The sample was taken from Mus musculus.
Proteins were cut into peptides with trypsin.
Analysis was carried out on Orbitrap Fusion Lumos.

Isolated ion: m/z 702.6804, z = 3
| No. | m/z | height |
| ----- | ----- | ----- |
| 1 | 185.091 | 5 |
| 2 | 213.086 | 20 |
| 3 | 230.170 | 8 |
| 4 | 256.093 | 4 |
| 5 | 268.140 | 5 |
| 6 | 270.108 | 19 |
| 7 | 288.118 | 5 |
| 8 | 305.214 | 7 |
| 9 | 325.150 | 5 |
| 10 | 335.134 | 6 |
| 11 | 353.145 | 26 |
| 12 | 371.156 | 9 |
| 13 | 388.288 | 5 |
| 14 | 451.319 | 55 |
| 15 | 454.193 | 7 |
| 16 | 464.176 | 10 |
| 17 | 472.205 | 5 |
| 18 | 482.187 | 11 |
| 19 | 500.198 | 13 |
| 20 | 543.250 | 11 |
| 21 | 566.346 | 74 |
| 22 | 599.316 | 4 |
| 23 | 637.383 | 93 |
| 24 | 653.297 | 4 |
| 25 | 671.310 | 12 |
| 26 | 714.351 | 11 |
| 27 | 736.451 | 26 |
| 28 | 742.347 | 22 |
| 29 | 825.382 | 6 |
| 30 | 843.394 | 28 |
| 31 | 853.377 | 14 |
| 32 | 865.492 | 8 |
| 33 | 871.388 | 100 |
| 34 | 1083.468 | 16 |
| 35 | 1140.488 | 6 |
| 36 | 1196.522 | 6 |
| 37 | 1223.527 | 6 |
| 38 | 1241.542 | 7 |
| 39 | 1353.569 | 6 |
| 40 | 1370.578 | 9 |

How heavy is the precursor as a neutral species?
Mass (neutral) 2105.019 Da, computed as (m/z − 1.00728) × 3.

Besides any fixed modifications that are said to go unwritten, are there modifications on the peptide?
Yes, this peptide carries a TMTpro tag on K16.

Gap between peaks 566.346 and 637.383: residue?
The gap comes to 71.037. The residue that fits is alanine (A), residue mass 71.037.

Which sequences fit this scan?
QREEQAEPDGTEVADK[+304.2071] 99%

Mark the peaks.
internal PD-CO = 185.091, internal PD = 213.086, b2-NH3 = 268.140, internal PDG = 270.108, internal GTE = 288.118, cleaved tag = 305.214, internal PDGT = 371.156, y1 = 451.319, internal PDGTE = 500.198, b4 = 543.250, y2 = 566.346, y3 = 637.383, b5-H2O = 653.297, b5 = 671.310, a6 = 714.351, y4 = 736.451, b6 = 742.347, a7 = 843.394, b7-H2O = 853.377, y5 = 865.492, b7 = 871.388, b9 = 1083.468, b10 = 1140.488, b11-H2O = 1223.527, b11 = 1241.542, b12 = 1370.578